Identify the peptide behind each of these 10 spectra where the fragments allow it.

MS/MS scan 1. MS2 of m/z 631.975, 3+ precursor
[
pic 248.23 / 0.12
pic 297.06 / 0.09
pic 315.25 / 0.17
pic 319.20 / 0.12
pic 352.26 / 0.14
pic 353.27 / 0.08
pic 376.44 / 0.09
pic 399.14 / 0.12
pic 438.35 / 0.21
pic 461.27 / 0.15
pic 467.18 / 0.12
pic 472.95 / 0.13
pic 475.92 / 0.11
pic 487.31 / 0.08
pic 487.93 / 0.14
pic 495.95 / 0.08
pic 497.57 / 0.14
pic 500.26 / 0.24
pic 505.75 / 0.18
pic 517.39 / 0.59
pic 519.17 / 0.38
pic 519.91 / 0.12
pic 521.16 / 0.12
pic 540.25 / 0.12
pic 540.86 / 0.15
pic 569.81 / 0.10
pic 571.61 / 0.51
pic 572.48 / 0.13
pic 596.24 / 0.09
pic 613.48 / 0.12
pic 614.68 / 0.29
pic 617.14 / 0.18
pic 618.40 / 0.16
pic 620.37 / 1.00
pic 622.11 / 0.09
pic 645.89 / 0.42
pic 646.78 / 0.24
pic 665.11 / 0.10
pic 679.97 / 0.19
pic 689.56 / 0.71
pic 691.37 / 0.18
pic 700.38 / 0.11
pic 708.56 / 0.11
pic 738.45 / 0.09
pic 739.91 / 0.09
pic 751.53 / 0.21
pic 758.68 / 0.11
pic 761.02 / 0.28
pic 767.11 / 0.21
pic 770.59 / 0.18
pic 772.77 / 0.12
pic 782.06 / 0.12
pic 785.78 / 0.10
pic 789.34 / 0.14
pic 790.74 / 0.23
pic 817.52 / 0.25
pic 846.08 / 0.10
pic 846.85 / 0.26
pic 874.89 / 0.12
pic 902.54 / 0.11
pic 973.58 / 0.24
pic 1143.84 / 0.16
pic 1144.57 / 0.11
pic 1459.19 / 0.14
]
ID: GQEPPS[Phospho]ILAGIFSGQANK - 90%
Formula: C80H129N22O29P
Intensity explained: 31%
Order not fixed by the main ion series: G1-E3, P4-I7, G10-I11, G14-A16, N17-K18
Peak identities: 315.25 = b3, 376.44 = y7(2+), 438.35 = b9-H3PO4(2+), 461.27 = y9(2+), 487.31 = b9(2+), 517.39 = y5, 645.89 = b12(2+), 689.56 = b13(2+), 691.37 = b7-H3PO4, 751.53 = y7, 789.34 = b7, 790.74 = y15(2+), 817.52 = b16(2+), 902.54 = b8, 973.58 = b9

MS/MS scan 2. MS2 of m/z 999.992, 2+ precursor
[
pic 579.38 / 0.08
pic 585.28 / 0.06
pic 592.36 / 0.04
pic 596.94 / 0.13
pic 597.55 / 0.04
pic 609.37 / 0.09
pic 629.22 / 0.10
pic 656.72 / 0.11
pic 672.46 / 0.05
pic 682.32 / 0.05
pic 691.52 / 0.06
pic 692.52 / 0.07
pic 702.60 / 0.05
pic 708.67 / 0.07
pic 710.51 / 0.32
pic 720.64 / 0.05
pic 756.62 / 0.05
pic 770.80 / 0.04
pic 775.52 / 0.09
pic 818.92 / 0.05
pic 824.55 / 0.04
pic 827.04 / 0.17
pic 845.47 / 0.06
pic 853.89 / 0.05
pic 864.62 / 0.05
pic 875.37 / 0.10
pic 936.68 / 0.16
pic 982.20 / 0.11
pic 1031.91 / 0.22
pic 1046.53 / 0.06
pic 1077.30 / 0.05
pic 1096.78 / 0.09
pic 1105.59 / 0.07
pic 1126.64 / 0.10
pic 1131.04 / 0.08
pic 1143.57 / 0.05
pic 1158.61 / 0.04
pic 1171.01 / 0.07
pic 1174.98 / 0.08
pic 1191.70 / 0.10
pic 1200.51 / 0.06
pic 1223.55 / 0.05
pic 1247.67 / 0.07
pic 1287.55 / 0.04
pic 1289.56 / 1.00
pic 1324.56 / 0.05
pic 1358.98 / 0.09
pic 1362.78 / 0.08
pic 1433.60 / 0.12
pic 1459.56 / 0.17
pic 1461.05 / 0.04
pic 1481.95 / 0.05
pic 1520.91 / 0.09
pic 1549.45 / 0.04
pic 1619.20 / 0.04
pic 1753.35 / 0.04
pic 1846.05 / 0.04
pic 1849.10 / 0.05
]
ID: ILEALGIPDS[Phospho]SDVFVSTR - 45% / ILEALGIPDSS[Phospho]DVFVSTR - 40%
Localization is not certain.
Peak identities, taking the likeliest candidate: 579.38 = b6-H2O, 592.36 = y5-NH3, 596.94 = y10(2+), 597.55 = b6, 609.37 = y5, 691.52 = y6-NH3, 692.52 = b7-H2O, 708.67 = y6, 710.51 = b7, 1077.30 = y9, 1158.61 = b11-H2O, 1191.70 = y11-H3PO4, 1289.56 = y11, 1362.78 = a13, 1459.56 = y13

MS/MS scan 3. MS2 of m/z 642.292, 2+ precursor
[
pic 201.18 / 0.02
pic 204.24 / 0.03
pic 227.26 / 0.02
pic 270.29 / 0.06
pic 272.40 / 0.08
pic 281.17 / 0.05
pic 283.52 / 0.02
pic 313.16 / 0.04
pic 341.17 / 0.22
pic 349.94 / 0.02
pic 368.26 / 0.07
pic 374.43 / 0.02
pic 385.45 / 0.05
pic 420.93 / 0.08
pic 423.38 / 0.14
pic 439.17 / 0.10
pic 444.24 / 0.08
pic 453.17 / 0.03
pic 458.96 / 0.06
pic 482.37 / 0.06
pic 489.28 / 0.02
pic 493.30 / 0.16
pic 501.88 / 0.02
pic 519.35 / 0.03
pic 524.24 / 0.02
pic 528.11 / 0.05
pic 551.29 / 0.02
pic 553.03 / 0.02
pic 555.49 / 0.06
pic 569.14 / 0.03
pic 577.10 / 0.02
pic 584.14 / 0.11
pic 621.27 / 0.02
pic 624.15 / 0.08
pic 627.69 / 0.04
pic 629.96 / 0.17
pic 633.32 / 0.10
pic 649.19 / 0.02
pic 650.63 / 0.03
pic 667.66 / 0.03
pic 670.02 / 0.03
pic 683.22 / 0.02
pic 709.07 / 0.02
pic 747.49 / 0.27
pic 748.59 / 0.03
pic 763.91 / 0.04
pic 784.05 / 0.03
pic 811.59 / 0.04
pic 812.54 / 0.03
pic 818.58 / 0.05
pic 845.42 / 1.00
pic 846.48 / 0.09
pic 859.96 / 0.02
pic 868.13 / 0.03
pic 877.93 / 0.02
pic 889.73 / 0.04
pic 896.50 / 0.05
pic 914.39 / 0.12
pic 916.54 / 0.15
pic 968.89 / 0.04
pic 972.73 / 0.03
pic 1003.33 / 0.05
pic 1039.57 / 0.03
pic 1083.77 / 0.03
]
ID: S[Phospho]LSAPVS[Phospho]PLPR - 95%
Formula: C50H88N14O21P2
Intensity explained: 60%
Order not fixed by the main ion series: S1-L2, P5-S7, P10-R11
Peak identities: 270.29 = b3-H3PO4, 272.40 = y2, 281.17 = b2, 341.17 = b4-H3PO4, 385.45 = y3, 423.38 = y7(2+), 439.17 = b4, 482.37 = y4, 493.30 = y9-H2O(2+), 551.29 = y5-H3PO4, 633.32 = prec-H2O(2+), 650.63 = y6-H3PO4, 747.49 = y7-H3PO4, 818.58 = y8-H3PO4, 845.42 = y7, 846.48 = y7 13C, 914.39 = b9-H3PO4, 916.54 = y8

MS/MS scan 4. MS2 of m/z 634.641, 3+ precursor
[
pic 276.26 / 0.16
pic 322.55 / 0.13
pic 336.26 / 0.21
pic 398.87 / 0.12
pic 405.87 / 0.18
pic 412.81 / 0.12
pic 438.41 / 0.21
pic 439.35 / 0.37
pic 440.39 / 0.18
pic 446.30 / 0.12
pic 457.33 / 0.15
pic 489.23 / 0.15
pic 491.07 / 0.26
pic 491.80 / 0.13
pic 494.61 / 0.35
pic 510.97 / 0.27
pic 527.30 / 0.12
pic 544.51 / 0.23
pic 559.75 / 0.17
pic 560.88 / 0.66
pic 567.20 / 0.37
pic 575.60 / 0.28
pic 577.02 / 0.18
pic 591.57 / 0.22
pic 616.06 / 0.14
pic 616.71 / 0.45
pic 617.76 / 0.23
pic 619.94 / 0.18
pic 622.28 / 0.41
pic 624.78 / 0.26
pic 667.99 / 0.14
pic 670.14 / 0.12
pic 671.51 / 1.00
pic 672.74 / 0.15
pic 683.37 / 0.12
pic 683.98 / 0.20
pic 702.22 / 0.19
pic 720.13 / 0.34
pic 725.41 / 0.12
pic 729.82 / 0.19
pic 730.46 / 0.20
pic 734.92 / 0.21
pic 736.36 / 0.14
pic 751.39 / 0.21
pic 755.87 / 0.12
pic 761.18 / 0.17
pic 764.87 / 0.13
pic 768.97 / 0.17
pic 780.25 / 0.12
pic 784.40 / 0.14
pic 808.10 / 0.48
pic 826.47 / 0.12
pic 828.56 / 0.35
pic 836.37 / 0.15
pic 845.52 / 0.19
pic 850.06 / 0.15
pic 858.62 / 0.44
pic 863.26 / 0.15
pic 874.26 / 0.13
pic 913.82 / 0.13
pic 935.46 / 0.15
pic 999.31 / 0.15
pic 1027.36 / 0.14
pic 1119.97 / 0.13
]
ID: SVS[Phospho]LTAAHAAELPEGVGGR - 45% / SVSLT[Phospho]AAHAAELPEGVGGR - 25% / S[Phospho]VSLTAAHAAELPEGVGGR - 20%
Localization is not certain.
Peak identities, taking the likeliest candidate: 446.30 = b10-H3PO4(2+), 457.33 = y9(2+), 559.75 = b11(2+), 567.20 = b12-H3PO4(2+), 616.71 = b12(2+), 667.99 = y14(2+), 671.51 = y7, 784.40 = y8, 858.62 = y17(2+)

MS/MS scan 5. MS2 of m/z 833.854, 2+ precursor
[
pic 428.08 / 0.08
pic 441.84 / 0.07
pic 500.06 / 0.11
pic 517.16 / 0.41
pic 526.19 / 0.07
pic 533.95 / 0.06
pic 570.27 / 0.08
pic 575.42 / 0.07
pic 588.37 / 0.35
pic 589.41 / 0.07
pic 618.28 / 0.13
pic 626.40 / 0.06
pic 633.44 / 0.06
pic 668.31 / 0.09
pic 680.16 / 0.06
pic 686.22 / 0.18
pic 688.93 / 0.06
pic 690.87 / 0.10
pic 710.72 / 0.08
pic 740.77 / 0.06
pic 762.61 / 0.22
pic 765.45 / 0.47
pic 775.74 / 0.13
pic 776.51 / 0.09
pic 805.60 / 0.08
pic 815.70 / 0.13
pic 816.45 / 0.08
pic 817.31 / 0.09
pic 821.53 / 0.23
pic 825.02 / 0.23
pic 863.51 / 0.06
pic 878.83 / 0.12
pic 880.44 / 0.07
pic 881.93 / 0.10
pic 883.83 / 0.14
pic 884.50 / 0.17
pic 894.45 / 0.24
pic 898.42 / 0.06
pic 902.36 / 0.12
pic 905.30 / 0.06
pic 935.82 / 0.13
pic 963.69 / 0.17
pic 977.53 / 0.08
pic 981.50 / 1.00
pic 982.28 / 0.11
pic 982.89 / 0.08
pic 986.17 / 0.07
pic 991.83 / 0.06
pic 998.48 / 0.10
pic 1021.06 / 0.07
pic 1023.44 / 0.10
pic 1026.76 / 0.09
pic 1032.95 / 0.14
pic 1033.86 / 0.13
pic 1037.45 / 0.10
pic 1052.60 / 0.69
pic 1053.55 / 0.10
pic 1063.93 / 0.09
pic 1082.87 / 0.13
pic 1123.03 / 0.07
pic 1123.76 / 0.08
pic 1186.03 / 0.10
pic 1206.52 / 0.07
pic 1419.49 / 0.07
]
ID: S[Phospho]FQTAASEFNDELK - 80% / SFQT[Phospho]AASEFNDELK - 5%
Localization is not certain.
Peak identities, taking the likeliest candidate: 517.16 = b5-H3PO4, 526.19 = b4-H2O, 588.37 = b6-H3PO4, 589.41 = b6-H3PO4 13C, 618.28 = y5, 668.31 = b6-H2O, 686.22 = b6, 765.45 = y6, 825.02 = prec-H2O(2+), 894.45 = y7, 902.36 = b8, 981.50 = y8, 1052.60 = y9, 1053.55 = y9 13C, 1206.52 = y11-H2O

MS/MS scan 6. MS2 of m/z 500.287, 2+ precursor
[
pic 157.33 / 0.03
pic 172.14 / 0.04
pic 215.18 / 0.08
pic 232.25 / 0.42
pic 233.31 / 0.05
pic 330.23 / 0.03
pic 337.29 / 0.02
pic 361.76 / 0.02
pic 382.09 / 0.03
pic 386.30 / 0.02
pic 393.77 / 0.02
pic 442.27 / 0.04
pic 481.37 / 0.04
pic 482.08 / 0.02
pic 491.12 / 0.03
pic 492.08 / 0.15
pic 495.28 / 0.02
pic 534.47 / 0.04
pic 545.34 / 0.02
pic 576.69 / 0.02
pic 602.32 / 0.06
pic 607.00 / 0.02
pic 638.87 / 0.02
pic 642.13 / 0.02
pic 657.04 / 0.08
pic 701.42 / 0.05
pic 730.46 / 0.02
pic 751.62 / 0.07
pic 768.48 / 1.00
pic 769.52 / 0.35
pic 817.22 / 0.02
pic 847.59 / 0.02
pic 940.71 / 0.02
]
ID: RLGAGVVDGR - 99%
Formula: C41H74N16O13
Intensity explained: 71%
Order not fixed by the main ion series: R1-G3, V6-D8, G9-R10
Peak identities: 215.18 = y2-NH3, 232.25 = y2, 330.23 = y3-NH3, 337.29 = y7(2+), 545.34 = y5, 602.32 = y6, 751.62 = b8-NH3, 768.48 = b8, 769.52 = b8 13C

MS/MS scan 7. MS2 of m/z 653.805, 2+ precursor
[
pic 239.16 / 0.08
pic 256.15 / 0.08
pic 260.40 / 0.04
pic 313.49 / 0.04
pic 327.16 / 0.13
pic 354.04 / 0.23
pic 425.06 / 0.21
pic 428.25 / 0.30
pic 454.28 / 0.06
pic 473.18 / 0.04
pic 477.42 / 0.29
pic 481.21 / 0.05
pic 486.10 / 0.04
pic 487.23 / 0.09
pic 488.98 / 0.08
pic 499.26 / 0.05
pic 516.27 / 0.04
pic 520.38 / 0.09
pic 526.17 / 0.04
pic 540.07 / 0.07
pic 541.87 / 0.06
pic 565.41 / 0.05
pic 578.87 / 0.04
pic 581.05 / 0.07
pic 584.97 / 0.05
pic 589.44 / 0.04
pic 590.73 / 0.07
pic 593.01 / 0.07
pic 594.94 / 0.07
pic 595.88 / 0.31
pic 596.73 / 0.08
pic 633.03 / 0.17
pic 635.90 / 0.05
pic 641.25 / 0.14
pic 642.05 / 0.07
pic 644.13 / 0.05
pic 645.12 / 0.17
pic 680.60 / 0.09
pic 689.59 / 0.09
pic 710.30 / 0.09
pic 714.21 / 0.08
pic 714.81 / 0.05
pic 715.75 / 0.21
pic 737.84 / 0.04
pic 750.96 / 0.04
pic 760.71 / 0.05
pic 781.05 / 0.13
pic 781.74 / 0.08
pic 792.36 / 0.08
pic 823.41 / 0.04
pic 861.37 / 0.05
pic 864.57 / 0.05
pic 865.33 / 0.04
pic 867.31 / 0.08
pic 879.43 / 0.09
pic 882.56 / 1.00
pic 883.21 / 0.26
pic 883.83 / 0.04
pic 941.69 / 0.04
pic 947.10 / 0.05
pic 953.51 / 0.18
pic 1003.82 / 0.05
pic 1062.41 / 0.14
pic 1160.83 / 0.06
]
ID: S[Phospho]ADAPAGSAAPAIK - 99%
Formula: C52H88N15O22P
Intensity explained: 47%
Order not fixed by the main ion series: S1-A2, P5-A9, P11-K14
Peak identities: 239.16 = b2, 256.15 = b3-H3PO4, 327.16 = b4-H3PO4, 354.04 = b3, 425.06 = b4, 428.25 = y4, 477.42 = y11(2+), 481.21 = y5-H2O, 499.26 = y5, 645.12 = prec-H2O(2+), 710.30 = b9-H3PO4, 861.37 = b10-H2O, 864.57 = y10-H2O, 879.43 = b10, 882.56 = y10, 953.51 = y11, 1062.41 = b13-H3PO4

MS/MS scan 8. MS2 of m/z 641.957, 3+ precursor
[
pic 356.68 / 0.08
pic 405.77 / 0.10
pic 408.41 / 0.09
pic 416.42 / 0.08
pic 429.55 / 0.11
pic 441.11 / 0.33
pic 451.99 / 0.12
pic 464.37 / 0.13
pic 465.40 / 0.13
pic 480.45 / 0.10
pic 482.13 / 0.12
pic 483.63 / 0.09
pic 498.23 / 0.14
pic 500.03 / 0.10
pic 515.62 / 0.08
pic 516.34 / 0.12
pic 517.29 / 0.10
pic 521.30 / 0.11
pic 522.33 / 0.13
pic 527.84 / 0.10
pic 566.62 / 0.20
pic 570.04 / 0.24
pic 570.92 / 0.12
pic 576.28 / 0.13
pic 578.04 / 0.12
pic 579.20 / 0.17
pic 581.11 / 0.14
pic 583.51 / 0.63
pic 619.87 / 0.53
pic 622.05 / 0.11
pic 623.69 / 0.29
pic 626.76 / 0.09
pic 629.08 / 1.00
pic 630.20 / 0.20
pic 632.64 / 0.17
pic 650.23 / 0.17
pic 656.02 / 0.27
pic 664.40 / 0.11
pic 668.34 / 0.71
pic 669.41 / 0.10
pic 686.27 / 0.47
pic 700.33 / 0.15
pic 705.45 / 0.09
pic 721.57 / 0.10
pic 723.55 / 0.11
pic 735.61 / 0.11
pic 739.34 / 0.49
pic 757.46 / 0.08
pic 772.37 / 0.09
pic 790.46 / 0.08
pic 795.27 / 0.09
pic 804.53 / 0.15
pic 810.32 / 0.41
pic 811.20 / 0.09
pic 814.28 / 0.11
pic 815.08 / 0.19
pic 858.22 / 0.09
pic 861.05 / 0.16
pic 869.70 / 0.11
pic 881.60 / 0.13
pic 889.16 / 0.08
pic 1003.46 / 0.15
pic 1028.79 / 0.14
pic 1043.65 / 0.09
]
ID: ADETVAVEEVAAAEPAS[Phospho]GK - 99%
Formula: C77H127N20O35P
Intensity explained: 40%
Order not fixed by the main ion series: A1-D2, E3-V5, A6-V7, E8-A11, E14-K19
Peak identities: 441.11 = y9(2+) or y5-H3PO4, 498.23 = b5-H2O, 516.34 = b5, 522.33 = b10(2+) or y5-NH3, 619.87 = y12(2+), 629.08 = b13(2+), 650.23 = y6-H2O, 668.34 = y6, 686.27 = b7, 739.34 = y7, 810.32 = y8, 811.20 = y8 13C, 869.70 = y17(2+)

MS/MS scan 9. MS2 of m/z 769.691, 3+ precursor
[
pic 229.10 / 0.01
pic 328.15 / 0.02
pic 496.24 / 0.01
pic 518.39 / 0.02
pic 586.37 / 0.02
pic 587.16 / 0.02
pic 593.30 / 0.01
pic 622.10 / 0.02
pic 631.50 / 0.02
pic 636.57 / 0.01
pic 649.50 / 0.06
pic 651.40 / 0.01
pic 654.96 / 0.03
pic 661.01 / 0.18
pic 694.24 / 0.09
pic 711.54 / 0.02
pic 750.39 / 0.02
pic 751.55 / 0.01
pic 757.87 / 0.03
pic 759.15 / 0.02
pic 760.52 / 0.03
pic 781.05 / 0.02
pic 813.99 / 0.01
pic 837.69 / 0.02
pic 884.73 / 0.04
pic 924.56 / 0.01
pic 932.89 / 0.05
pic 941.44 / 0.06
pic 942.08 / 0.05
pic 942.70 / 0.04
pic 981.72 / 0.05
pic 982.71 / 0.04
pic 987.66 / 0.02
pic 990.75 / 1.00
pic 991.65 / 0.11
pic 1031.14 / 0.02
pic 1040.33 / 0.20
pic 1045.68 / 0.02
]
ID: VEVPDGERSS[Phospho]PSGGNQITLER - 70% / VEVPDGERS[Phospho]SPSGGNQITLER - 15%
Localization is not certain.
Peak identities, taking the likeliest candidate: 518.39 = y4, 884.73 = y16(2+), 981.72 = y18-H2O(2+), 990.75 = y18(2+), 1031.14 = y19-H2O(2+), 1040.33 = y19(2+)

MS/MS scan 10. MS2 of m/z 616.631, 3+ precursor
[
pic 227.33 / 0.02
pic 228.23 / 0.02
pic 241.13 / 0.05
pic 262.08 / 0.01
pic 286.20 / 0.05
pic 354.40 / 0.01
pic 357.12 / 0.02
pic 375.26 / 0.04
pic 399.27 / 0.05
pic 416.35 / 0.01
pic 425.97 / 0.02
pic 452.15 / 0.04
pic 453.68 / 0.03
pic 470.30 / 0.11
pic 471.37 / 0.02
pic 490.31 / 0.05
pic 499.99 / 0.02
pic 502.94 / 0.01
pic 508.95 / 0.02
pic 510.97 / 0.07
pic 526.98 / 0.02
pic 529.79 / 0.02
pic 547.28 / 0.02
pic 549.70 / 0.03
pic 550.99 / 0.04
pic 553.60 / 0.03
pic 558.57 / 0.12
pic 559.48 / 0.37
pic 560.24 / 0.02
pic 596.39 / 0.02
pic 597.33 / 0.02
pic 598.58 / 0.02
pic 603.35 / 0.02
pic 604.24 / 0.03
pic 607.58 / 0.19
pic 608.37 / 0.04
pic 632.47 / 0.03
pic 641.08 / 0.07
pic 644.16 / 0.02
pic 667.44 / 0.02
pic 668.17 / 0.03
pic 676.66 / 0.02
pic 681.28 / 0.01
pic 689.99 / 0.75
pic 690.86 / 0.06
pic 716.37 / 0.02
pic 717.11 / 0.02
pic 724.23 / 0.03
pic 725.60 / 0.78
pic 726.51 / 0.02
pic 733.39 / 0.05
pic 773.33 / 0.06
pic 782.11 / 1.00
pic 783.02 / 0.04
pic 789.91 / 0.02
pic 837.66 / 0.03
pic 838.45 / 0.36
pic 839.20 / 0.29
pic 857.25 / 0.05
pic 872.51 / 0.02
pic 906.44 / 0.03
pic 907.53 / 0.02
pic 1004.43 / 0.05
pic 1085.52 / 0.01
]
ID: TAILAPSHGPASS[Phospho]FQQR - 45% / TAILAPSHGPAS[Phospho]SFQQR - 40% / TAILAPS[Phospho]HGPASSFQQR - 10%
Localization is not certain.
Peak identities, taking the likeliest candidate: 399.27 = b4, 470.30 = b5, 471.37 = b5 13C, 508.95 = b11(2+), 559.48 = y15(3+), 689.99 = y12(2+), 724.23 = b15-H3PO4(2+), 725.60 = y13(2+), 782.11 = y14(2+), 837.66 = b16(2+), 838.45 = y15(2+)

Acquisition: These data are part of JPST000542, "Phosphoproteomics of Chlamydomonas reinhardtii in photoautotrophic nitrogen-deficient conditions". The study asks which phosphorylation events depend on the kinase TAR1 in Chlamydomonas reinhardtii under photoautotrophic nitrogen-deficient conditions with air containing 5% CO2. Wild type, the tar1-1 mutant and a third line (C1, probably a complemented line) were sampled at 0, 0.5 and 6 h, with four replicates each, for phosphoproteomics. Digestion was done with trypsin. Which instrument? LTQ Orbitrap. Fragment tolerance: 0.5 m/z.